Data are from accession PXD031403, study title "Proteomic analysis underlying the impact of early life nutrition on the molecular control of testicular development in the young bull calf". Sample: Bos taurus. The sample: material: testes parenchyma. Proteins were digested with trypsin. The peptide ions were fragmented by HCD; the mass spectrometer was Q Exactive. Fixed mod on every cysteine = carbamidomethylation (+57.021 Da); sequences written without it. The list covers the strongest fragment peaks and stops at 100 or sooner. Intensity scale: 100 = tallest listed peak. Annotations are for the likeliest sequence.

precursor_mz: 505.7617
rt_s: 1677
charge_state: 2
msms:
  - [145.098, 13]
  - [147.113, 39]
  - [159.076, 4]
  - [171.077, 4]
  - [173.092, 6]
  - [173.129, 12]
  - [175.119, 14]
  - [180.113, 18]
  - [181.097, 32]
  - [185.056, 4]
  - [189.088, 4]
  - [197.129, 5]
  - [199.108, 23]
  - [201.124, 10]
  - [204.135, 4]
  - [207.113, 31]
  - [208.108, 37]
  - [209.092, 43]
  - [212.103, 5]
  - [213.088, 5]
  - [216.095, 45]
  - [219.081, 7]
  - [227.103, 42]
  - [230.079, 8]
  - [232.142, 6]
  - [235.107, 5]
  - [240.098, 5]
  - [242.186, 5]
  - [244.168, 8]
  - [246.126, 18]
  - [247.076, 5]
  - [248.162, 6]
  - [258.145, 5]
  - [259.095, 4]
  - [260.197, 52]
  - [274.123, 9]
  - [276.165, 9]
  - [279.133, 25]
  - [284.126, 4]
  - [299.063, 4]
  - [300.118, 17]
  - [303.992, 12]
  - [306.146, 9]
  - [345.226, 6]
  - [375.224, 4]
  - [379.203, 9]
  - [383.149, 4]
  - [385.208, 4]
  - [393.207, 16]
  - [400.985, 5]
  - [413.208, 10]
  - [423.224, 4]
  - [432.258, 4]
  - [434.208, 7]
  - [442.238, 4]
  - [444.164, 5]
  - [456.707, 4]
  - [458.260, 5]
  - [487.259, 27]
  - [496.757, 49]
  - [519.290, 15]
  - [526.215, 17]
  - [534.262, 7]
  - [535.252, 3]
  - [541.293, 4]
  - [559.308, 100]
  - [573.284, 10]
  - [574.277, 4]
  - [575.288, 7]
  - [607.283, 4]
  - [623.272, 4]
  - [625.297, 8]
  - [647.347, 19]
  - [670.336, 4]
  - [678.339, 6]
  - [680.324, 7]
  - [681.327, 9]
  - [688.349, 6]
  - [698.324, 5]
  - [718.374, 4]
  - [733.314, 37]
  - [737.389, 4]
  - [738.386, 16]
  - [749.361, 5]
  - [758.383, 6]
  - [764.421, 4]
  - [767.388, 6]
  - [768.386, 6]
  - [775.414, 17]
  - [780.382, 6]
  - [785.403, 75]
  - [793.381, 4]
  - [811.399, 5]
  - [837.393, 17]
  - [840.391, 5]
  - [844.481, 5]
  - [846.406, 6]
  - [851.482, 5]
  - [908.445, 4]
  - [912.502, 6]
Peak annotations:
mz,ion
147.113,y1
260.197,y2
375.224,y3
559.308,y5
688.349,y6
785.403,y7
393.207,y7²⁺
242.186,y2-H2O
541.293,y5-H2O
670.336,y6-H2O
767.388,y7-H2O
208.108,b2-H2O
209.092,b2-NH3
306.146,b3-NH3
434.208,b4-H2O
733.314,b7-H2O
846.406,b8-H2O
496.757,p-H2O²⁺
300.118,int. PSD
526.215,int. PEPSD
Sequence: QPPEPSDLK (prob. 0.99)
Modifications: none
Calculated mass: 1009.5080 Da
Precursor error: +0.8 ppm
Explained intensity: 42%
Backbone bonds with an ion: 6 of 8
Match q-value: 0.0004
Organism: Bos taurus
Observed mass: 1009.509 Da
Order taken from the database: Q1-P2, P5-S6